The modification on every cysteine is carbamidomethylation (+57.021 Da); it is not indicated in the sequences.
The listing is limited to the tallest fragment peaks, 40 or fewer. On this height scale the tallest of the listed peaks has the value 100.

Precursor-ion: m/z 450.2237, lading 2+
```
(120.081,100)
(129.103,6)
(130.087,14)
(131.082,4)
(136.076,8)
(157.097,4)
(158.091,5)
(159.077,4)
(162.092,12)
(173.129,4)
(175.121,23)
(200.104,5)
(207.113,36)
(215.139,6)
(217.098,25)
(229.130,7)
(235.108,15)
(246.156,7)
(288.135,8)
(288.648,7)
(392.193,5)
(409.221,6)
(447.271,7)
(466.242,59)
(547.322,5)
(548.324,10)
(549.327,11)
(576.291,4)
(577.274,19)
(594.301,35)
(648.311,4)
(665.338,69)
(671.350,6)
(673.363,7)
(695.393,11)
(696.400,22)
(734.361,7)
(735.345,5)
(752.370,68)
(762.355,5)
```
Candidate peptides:
- FSAQGYAR (99%)
Modified residues: none
Chemical formula: C40H58N12O12
Precursor error: +3.5 ppm
Explained intensity: 79%
Bond coverage: 7 of 7
Order not shown by the fragments: none
Interpreted peaks: y1 (175.12) | y2 (246.16) | y3 (409.22) | y4 (466.24) | y5 (594.30) | y6 (665.34) | y7 (752.37) | b2 (235.11) | y1-17 (158.09) | y2-17 (229.13) | y3-17 (392.19) | y5-17 (577.27) | y6-17 (648.31) | y7-18 (734.36) | y7-17 (735.35) | b2-18 (217.10) | b3-18 (288.14) | a2 (207.11) | internal-SA-28 (131.08) | internal-SA (159.08) | internal-AQ (200.10) | F immonium (120.08) | Y immonium (136.08)

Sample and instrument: Source organism: Moorella thermoacetica ATCC 39073. The sample: strain: ATCC 39073. The proteins underwent trypsin digestion. How were the spectra acquired? On Orbitrap Fusion Lumos, using HCD.